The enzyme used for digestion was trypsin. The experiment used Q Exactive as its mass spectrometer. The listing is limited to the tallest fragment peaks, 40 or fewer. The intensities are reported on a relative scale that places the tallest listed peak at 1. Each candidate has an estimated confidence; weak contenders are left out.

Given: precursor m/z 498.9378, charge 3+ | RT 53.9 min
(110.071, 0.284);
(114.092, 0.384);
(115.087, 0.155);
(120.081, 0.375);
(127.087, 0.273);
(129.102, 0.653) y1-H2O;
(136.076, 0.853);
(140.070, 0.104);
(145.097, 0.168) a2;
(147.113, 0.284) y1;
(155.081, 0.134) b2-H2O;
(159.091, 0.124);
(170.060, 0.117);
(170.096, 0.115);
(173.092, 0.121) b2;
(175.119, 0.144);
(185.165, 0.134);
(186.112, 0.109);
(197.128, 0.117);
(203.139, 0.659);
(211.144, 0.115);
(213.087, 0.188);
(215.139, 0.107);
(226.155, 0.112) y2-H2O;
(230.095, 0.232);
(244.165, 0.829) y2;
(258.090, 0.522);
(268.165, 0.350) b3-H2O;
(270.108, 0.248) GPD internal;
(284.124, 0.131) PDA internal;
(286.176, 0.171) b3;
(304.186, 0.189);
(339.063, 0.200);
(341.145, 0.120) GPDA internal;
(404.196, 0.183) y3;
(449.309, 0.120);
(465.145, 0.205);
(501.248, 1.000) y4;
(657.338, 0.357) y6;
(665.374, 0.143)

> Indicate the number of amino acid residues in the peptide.
A total of 15 residues.

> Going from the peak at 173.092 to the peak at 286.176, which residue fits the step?
Taking the difference yields 113.084, in agreement with leucine or isoleucine (L/I), residue mass 113.084.

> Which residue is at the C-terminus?
Lysine, K.

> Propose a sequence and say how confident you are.
  ATLVGPDALGVPC(cam)PK, near certain, 99%

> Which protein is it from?
Procollagen C-endopeptidase enhancer (PCOLCE, F6WZ69), residues 363 to 377.